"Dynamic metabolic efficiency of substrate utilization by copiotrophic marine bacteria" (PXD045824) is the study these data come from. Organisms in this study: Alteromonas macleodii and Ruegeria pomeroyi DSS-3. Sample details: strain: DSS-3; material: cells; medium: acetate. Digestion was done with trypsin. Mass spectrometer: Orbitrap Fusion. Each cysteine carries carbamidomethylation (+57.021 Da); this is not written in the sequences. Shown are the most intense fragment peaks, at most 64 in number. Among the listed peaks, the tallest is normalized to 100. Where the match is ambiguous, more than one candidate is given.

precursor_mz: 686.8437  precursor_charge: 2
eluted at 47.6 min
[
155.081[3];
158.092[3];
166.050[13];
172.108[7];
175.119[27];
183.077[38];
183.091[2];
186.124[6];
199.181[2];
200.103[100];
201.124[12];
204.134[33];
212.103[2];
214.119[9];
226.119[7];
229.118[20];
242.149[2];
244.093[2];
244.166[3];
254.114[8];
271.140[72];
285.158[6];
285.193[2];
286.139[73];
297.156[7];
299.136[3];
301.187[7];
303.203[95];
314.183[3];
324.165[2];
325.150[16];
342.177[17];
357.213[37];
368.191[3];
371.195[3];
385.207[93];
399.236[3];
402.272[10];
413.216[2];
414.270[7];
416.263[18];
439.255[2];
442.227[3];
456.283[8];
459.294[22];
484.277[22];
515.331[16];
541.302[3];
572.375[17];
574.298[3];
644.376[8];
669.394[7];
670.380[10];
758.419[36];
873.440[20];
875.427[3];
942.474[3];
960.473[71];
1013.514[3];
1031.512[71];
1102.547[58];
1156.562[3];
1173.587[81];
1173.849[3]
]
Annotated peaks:
ion	m/z
y1 +R	175.119
y3 +LQ	416.263
y4 +V	515.331
y5 +E	644.376
y6 +N	758.419
y7 +D	873.440
y8 +S	960.473
y9 +A	1031.512
y10 +A	1102.547
y11 +A	1173.587
b2 +AQ	200.103
b3 +A	271.140
b4 +A	342.177
b5 +A	413.216
y1-NH3	158.092
y3-NH3	399.236
y6-NH3++	371.195
y11-NH3	1156.562
b2-NH3	183.077
b3-NH3	254.114
b4-H2O	324.165
b4-NH3	325.150
a2	172.108
a4	314.183
int(EV-CO)	201.124
int(AAA)	214.119
int(EV)	229.118
int(LQ)	242.149
int(NE)	244.093
Likeliest peptide: AQAAASDNEVLQR
ID confidence: secure
Runners-up: none
Molecular formula: C55H93N19O22 | Intensity explained: 58% | Backbone bonds with an ion: 10 of 12 | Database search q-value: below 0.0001 | Protein's organism: Ruegeria pomeroyi | Neutral mass: 1371.673 Da